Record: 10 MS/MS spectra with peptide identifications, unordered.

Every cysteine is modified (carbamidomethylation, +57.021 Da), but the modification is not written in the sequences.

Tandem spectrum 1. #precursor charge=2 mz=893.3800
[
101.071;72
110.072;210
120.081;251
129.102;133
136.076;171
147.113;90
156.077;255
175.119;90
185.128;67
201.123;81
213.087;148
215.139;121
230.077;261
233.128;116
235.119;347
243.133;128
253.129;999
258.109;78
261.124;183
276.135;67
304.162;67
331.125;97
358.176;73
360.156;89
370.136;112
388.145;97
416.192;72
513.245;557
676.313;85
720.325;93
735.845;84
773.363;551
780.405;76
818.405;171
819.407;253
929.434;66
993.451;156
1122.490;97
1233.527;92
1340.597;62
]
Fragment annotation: immonium Q at 101.07, immonium H at 110.07, immonium F at 120.08, immonium Y at 136.08, y1 at 156.08, b2 at 230.08, YP-CO internal at 233.13, y2-H2O at 235.12, y2 at 253.13, QE internal at 258.11, YP internal at 261.12, FQ internal at 276.14, b3 at 331.13, PYP internal at 358.18, b4-H2O at 370.14, b4 at 388.15, y3 at 416.19, y4 at 513.25, y5 at 676.31, y6 at 773.36, y8 at 993.45, y9 at 1122.49, y10-NH3 at 1233.53
Hits:
1. NDTGFQEGYPYPYPH isolated at M+1 - 90%
Calculated monoisotopic mass: 1783.7478 Da | Share of listed intensity explained: 73% | Bonds covered: 11 of 14 | Source protein: Large ribosomal subunit protein mL37 (MRPL37, Q9BZE1) | Residues: 275-289 | Measured neutral mass: 1784.745 Da (M+1 peak)

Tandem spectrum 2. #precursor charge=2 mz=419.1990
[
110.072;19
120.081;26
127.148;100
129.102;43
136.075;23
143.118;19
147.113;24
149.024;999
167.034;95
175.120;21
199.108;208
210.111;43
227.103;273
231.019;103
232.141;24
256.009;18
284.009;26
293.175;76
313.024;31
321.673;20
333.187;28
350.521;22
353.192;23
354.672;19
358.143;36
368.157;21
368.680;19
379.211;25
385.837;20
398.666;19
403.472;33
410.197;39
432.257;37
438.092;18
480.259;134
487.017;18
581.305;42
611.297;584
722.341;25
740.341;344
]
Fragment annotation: immonium F at 120.08, y1 at 175.12, a2 at 199.11, b2 at 227.10, y2 at 232.14, b3 at 358.14, y3 at 379.21, prec-H2O^2 at 410.20, y4 at 480.26, y5 at 611.30, y6 at 740.34
Hits:
1. PQ(deam)MTFGR - 99%
Calculated monoisotopic mass: 836.3851 Da | Error: -1.9 ppm | Share of listed intensity explained: 46% | Bonds covered: 6 of 6 | Measured neutral mass: 836.383 Da

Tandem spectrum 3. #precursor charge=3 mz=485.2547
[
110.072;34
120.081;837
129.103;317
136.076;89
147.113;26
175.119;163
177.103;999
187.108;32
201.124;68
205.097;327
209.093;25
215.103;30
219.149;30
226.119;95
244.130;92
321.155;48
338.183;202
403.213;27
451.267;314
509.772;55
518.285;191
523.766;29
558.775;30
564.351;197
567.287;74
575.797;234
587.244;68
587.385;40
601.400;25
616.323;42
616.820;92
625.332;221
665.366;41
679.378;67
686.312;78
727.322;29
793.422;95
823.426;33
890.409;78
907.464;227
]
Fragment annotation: immonium F at 120.08, immonium Y at 136.08, y1 at 175.12, a2 at 177.10, VD-CO internal at 187.11, b2 at 205.10, VD internal at 215.10, DK internal at 244.13, y2-NH3 at 321.16, y2 at 338.18, y3 at 451.27, y8-NH3^2 at 509.77, y8^2 at 518.29, y4 at 564.35, y9-NH3^2 at 567.29, y9^2 at 575.80, y10-H2O^2 at 616.32, y10-NH3^2 at 616.82, y10^2 at 625.33, y5 at 679.38, y6 at 793.42, b8 at 890.41, y7 at 907.46
Hits:
1. GFVDKNNDLLYR - 99%
Calculated monoisotopic mass: 1452.7361 Da | Error: +4.2 ppm | Share of listed intensity explained: 83% | Bonds covered: 10 of 11 | Source protein: Unconventional myosin-Ib (MYO1B, O43795) | Residues: 525-536 | Measured neutral mass: 1452.742 Da

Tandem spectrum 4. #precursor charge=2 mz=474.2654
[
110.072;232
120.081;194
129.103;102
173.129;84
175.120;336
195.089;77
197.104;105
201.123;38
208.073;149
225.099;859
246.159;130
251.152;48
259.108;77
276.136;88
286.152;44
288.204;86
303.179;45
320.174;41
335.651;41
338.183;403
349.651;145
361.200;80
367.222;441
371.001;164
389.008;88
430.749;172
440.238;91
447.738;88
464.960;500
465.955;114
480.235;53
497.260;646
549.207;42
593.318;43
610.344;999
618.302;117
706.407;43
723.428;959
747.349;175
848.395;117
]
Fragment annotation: immonium H at 110.07, y1 at 175.12, GH internal at 195.09, a2 at 197.10, b2 at 225.10, HL internal at 251.15, y2-NH3 at 286.15, y2 at 303.18, b3-H2O at 320.17, b3 at 338.18, y7^2 at 430.75, y3 at 440.24, y4-NH3 at 480.24, y4 at 497.26, y5-NH3 at 593.32, y5 at 610.34, y6-NH3 at 706.41, y6 at 723.43
Hits:
1. SHLIGHQR - 99%
Calculated monoisotopic mass: 946.5097 Da | Error: +6.9 ppm | Share of listed intensity explained: 63% | Bonds covered: 7 of 7 | Measured neutral mass: 946.516 Da

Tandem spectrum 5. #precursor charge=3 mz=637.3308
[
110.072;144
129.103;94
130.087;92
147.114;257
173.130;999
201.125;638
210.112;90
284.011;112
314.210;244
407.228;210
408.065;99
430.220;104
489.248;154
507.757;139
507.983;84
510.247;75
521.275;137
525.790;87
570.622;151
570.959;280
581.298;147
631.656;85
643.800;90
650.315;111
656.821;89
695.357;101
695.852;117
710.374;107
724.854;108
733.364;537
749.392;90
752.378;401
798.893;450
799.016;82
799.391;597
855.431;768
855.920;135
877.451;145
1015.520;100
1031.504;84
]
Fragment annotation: immonium H at 110.07, y1-H2O at 129.10, y1-NH3 at 130.09, y1 at 147.11, a2 at 173.13, b2 at 201.13, b3 at 314.21, y3 at 407.23, y7-H2O^2 at 430.22, y8^2 at 507.76, y4 at 521.28, y14^3 at 570.62, y14^3 M+1 at 570.96, b10^2 at 581.30, prec-NH3^3 at 631.66, y5 at 650.32, b12^2 at 695.36, b12^2 M+1 at 695.85, b6 at 710.37, y12-NH3^2 at 724.85, y12^2 at 733.36, y6 at 749.39, b13^2 at 752.38, y13^2 at 798.89, y13^2 M+1 at 799.39, y14^2 at 855.43, y7 at 877.45, b9-H2O at 1015.52
Hits:
1. SLLMHQVSHQVENPYK - 99%
Calculated monoisotopic mass: 1908.9516 Da | Error: +9.9 ppm | Share of listed intensity explained: 86% | Bonds covered: 11 of 15 | Source protein: Zinc finger and SCAN domain-containing protein 29 (ZSCAN29, Q8IWY8) | Residues: 664-679 | Measured neutral mass: 1908.971 Da

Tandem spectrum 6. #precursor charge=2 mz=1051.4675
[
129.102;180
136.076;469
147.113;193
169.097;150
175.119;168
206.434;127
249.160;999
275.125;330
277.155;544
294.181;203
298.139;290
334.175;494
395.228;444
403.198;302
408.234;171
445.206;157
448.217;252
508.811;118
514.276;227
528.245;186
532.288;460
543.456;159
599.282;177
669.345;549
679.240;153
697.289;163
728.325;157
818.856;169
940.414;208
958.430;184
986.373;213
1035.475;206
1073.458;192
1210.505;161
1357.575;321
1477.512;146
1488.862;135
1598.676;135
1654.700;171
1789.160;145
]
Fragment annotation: y1-H2O at 129.10, immonium Y at 136.08, y1 at 147.11, PA internal at 169.10, a2 at 249.16, HH internal at 275.13, b2 at 277.16, y2 at 294.18, PAE internal at 298.14, b3 at 334.18, y3 at 395.23, PAEF internal at 445.21, b4 at 448.22, y4-H2O at 514.28, b5-NH3 at 528.25, y4 at 532.29, b6-NH3 at 599.28, y5 at 669.35, PAEFHD internal at 697.29, b7-NH3 at 728.33, y14-H2O^2 at 818.86, y8-H2O at 940.41, y8 at 958.43, y9 at 1073.46, y10 at 1210.51, y11 at 1357.58, y14 at 1654.70
Hits:
1. YLGNPAEFHDSSDHHTFK - 99%
Calculated monoisotopic mass: 2100.9290 Da | Error: -4.1 ppm | Share of listed intensity explained: 79% | Bonds covered: 12 of 17 | Source protein: Reticulocalbin-1 (RCN1, Q15293) | Residues: 148-165 | Measured neutral mass: 2100.920 Da

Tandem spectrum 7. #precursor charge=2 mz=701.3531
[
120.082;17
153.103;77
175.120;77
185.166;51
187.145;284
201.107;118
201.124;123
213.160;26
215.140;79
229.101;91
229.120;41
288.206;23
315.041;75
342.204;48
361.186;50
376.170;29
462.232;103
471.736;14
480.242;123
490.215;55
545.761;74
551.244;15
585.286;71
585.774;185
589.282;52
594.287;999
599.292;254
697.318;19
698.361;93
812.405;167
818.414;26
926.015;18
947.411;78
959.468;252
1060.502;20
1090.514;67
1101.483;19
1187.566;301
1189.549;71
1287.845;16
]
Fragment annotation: immonium F at 120.08, y1 at 175.12, a2 at 187.15, PM-CO internal at 201.11, b2 at 215.14, PM internal at 229.10, y3 at 361.19, PMF internal at 376.17, y4 at 462.23, y8^2 at 480.24, PMFN internal at 490.22, y9^2 at 545.76, y10-H2O^2 at 585.29, y10-NH3^2 at 585.77, PMFNV internal at 589.28, y10^2 at 594.29, y5 at 599.29, y6 at 698.36, y7 at 812.41, y8 at 959.47, y9 at 1090.51, y10 at 1187.57
Hits:
1. TLPMFNVHTGER - 99%
Calculated monoisotopic mass: 1400.6871 Da | Error: +3.3 ppm | Share of listed intensity explained: 82% | Bonds covered: 9 of 11 | Source protein: Alpha-sarcoglycan (SGCA, Q16586) | Residues: 359-370 | Measured neutral mass: 1400.692 Da

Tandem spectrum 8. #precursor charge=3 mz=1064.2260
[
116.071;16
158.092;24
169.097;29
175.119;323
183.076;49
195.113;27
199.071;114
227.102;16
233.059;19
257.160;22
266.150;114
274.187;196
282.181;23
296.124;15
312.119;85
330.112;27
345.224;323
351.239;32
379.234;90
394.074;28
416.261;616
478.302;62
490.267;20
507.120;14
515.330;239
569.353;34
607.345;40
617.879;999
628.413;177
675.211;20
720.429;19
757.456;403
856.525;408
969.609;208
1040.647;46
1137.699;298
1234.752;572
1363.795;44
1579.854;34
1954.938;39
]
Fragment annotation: y1-NH3 at 158.09, AP internal at 169.10, y1 at 175.12, PP internal at 195.11, EP internal at 227.10, y2-NH3 at 257.16, PPA internal at 266.15, y2 at 274.19, PAL internal at 282.18, y3 at 345.22, y7^2 at 379.23, y4 at 416.26, PPALV internal at 478.30, y5 at 515.33, y11^2 at 569.35, PPALVE internal at 607.35, y12^2 at 617.88, y6 at 628.41, y7 at 757.46, y8 at 856.53, y9 at 969.61, y10 at 1040.65, y11 at 1137.70, y12 at 1234.75, y13 at 1363.80
Hits:
1. PHGPCVAPTPPVRVMACEPPALVELVAAVR - 90%
Calculated monoisotopic mass: 3189.6613 Da | Error: -1.6 ppm | Share of listed intensity explained: 91% | Bonds covered: 13 of 29 | Source protein: Soluble scavenger receptor cysteine-rich domain-containing protein SSC5D (SSC5D, A1L4H1) | Residues: 1469-1498 | Measured neutral mass: 3189.656 Da

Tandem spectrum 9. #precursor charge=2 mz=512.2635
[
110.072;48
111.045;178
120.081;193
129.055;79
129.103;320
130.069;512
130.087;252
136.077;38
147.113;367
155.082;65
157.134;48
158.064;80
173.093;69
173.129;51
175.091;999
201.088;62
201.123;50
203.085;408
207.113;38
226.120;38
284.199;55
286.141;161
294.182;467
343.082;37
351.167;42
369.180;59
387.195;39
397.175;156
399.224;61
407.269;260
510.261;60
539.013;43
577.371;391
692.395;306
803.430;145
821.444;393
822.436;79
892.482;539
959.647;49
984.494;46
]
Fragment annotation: immonium F at 120.08, y1-H2O at 129.10, y1-NH3 at 130.09, y1 at 147.11, AE-CO internal at 173.09, a2 at 175.09, AE internal at 201.09, b2 at 203.09, GLL internal at 284.20, DGL internal at 286.14, y2 at 294.18, DGLL internal at 399.22, y3 at 407.27, y5 at 577.37, y6 at 692.40, y7-H2O at 803.43, y7 at 821.44, y8 at 892.48
Hits:
1. MAEDGLLFK - 99%
Calculated monoisotopic mass: 1022.5107 Da | Error: +1.7 ppm | Share of listed intensity explained: 75% | Bonds covered: 7 of 8 | Measured neutral mass: 1022.512 Da

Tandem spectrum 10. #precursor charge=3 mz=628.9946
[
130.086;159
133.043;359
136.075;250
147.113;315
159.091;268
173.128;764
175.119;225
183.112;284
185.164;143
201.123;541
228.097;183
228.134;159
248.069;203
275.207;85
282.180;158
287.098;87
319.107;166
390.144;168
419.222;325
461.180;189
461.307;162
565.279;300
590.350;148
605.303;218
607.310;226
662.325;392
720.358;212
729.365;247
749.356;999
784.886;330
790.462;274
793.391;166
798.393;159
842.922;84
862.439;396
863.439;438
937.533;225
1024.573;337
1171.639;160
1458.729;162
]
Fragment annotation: y1-NH3 at 130.09, y1 at 147.11, a2 at 173.13, b2-H2O at 183.11, b2 at 201.12, VQ internal at 228.13, y2 at 275.21, b3-H2O at 282.18, DGN internal at 287.10, y4 at 461.31, y5 at 590.35, y13-H2O^2 at 720.36, y13^2 at 729.37, y14-NH3^2 at 784.89, y7 at 790.46, y14^2 at 793.39, y15^2 at 842.92, y8 at 937.53, y9 at 1024.57, y10 at 1171.64
Hits:
1. VTVQDGNFSFSLESVKK - 99%
Calculated monoisotopic mass: 1883.9629 Da | Error: -0.5 ppm | Share of listed intensity explained: 46% | Bonds covered: 11 of 16 | Source protein: Guanylin (GUCA2A, Q02747) | Residues: 22-38 | Measured neutral mass: 1883.962 Da

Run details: The analysed material came from Homo sapiens. Fragment ions were generated by HCD.